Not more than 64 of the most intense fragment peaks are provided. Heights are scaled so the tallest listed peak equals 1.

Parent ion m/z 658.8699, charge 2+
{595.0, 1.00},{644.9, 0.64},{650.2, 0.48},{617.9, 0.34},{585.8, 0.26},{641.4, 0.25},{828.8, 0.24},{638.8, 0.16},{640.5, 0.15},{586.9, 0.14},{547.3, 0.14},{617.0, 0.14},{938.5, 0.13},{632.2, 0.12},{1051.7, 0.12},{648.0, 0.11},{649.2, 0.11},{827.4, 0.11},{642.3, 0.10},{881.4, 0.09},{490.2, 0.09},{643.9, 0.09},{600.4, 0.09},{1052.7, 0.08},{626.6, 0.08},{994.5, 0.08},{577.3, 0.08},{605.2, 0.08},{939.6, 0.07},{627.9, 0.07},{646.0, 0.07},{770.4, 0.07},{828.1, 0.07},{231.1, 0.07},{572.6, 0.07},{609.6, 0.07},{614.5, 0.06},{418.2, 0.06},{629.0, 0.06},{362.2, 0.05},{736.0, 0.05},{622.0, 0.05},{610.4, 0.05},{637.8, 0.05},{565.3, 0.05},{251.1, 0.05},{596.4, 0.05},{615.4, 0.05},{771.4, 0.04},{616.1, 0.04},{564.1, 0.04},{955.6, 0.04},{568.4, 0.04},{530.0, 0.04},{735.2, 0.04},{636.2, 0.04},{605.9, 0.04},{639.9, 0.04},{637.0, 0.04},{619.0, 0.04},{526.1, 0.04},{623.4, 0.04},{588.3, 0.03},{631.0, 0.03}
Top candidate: KH(cam)IYIDKNTK
Probability: 55%
Measured neutral mass: 1315.725 Da
Fragment matches: 362.2 is y3, 490.2 is y4, 605.2 is y5, 881.4 is y7, 994.5 is y8, 595.0 is y9(2+), 827.4 is b6, 955.6 is b7, 231.1 is y2-NH3, 588.3 is y5-NH3, 418.2 is b3-H2O, 938.5 is b7-NH3, 585.8 is b9(2+) or y9-H2O(2+), 650.2 is precursor-H2O(2+), 939.6 is b7-NH3 M+1

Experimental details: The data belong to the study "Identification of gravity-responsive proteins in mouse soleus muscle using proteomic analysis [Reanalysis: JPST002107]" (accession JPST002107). Source species: Mus musculus. Protein digestion was performed with trypsin. Note that the instrument was LTQ Orbitrap Elite. Fragment tolerance: 0.5 m/z.